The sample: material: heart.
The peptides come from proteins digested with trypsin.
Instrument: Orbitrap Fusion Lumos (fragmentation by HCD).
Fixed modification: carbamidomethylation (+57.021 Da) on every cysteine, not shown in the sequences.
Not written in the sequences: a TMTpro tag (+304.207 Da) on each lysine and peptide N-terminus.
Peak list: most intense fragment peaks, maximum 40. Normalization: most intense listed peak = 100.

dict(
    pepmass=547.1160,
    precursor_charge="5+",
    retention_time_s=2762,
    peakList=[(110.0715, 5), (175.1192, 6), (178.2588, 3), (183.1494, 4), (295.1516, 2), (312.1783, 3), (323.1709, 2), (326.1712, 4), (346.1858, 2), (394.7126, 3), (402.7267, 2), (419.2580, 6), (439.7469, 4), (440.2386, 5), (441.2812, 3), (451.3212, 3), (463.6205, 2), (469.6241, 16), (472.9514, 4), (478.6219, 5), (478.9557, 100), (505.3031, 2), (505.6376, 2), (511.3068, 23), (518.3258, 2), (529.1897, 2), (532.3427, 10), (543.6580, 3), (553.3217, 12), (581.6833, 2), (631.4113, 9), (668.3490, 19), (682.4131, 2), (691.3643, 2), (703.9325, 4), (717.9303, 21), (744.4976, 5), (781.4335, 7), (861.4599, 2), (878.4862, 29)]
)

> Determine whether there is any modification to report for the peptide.
Nope.

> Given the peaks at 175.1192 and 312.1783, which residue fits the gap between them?
For a gap of 137.0591, the match is histidine (H), with residue mass 137.0589.

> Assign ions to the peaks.
110.07 (imm H), 175.12 (y1), 295.15 (y2-NH3), 312.18 (y2), 323.17 (internal PPQ), 326.17 (internal PLD), 419.26 (b1), 439.75 (y7²⁺), 440.24 (y3), 441.28 (b5²⁺), 478.96 (b11³⁺), 511.31 (b12³⁺), 532.34 (b2), 543.66 (b13³⁺), 553.32 (y4), 631.41 (b3), 668.35 (y5), 682.41 (b10²⁺), 717.93 (b11²⁺), 744.50 (b4), 781.43 (y6), 861.46 (y7-NH3), 878.49 (y7)

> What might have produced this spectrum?
NLVLHTARPGAPPPQPLDLQHR
P(correct): 0.99

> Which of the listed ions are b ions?
b1, b2, b3, b4, b5, b10, b11, b12 and b13.

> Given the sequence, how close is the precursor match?
m/z (calc) = 547.1146; error = +2.6 ppm.

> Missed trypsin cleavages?
Missed sites: 0.